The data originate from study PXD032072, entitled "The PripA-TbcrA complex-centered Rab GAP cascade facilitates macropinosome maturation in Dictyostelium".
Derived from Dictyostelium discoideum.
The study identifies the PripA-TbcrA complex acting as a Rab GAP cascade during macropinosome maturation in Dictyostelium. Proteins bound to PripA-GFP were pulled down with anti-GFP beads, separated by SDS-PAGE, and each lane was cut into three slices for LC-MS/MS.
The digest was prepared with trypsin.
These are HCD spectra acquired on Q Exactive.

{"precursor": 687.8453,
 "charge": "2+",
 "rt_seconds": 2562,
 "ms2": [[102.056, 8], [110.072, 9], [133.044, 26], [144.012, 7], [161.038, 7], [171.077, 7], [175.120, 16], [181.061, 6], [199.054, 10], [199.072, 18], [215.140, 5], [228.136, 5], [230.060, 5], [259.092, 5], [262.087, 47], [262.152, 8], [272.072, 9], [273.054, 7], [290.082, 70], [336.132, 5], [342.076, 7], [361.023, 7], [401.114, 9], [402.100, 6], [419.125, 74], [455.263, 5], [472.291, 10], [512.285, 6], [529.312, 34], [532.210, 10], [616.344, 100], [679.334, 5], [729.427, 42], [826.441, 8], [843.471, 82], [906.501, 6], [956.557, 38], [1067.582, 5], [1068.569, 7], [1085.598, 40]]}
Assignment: C[Carbamidomethyl]EELNISGPLSR
Certainty: very high
Runners-up: nothing close
Modified residues: carbamidomethylation on C1 | Molecular formula: C56H95N17O21S | Monoisotopic mass: 1373.6609 Da | Precursor error: +11.0 ppm | Intensity explained: 86% | Backbone bonds with an ion: 9 of 11 | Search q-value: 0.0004 | From protein: Large ribosomal subunit protein uL13 (rpl13a, Q553M7) | Position in protein: 38-49 | Neutral mass: 1373.676 Da | Order not fixed by the main ion series: C1-E2, P9-L10
Fragment ions:
102.056  imm(E)
133.044  a1
175.120  y1
228.136  internal LN
259.092  internal EE
262.087  a2
262.152  y2
272.072  b2-H2O
290.082  b2
401.114  b3-H2O
419.125  b3
455.263  y4-NH3
472.291  y4
512.285  y5-NH3
529.312  y5
532.210  b4
616.344  y6
679.334  parent-NH3²⁺
729.427  y7
826.441  y8-NH3
843.471  y8
956.557  y9
1067.582  y10-H2O
1068.569  y10-NH3
1085.598  y10